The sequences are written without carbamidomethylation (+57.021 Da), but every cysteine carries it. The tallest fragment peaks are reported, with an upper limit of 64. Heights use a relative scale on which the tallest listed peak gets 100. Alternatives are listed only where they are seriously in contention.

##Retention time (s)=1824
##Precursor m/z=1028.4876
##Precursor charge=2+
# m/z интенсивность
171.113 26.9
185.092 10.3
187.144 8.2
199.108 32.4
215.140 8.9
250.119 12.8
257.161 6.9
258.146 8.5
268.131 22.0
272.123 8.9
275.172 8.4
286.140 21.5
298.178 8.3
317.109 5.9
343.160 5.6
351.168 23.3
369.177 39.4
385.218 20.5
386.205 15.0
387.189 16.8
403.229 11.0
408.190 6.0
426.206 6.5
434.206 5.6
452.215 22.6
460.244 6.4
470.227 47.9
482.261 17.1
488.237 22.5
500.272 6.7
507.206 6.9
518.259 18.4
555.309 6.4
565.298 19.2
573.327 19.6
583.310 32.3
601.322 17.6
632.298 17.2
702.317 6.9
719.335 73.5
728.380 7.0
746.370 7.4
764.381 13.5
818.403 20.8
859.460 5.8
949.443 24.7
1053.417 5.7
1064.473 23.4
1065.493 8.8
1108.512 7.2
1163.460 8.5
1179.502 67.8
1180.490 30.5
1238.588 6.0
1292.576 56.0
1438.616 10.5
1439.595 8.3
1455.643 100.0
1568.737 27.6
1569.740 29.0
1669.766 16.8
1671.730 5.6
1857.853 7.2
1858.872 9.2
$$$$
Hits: {"TPSTTIYLDDMVSNDQQK": "very high, 99%"}
Mods: none | Elemental formula: C86H138N22O34S | Monoisotopic mass: 2054.9467 Da | Error: +6.8 ppm | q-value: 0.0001
What each peak is: 171.113 a2; 185.092 internal-PS; 187.144 internal-TI-CO; 199.108 b2; 215.140 internal-TI; 257.161 y2-H2O; 258.146 a3; 268.131 b3-H2O; 275.172 y2; 286.140 b3; 317.109 internal-SND; 369.177 b4-H2O; 385.218 y3-H2O; 386.205 y3-NH3; 387.189 b4; 403.229 y3; 460.244 a5; 470.227 b5-H2O; 488.237 b5; 500.272 internal-PSTTI; 507.206 internal-YLDD; 518.259 y4; 573.327 a6; 583.310 b6-H2O; 601.322 b6; 632.298 y5; 702.317 y6-NH3; 719.335 y6; 746.370 b7-H2O; 764.381 b7; 818.403 y7; 859.460 b8-H2O; 949.443 y8; 1064.473 y9; 1179.502 y10; 1292.576 y11; 1438.616 y12-NH3; 1455.643 y12; 1568.737 y13; 1569.740 y13 isotope; 1669.766 y14; 1857.853 y16; 1858.872 y16 isotope

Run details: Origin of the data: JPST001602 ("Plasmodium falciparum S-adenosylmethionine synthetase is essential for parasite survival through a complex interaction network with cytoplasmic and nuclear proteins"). Experimental condition: organism: Plasmodium falciparum; strain: NF54; extract: streptavidin pull-down of biotinylated proteins; method: nanoLC-MS/MS Orbitrap Exploris 480 DDA positive mode. The proteins underwent trypsin digestion. Fragmentation was done with HCD.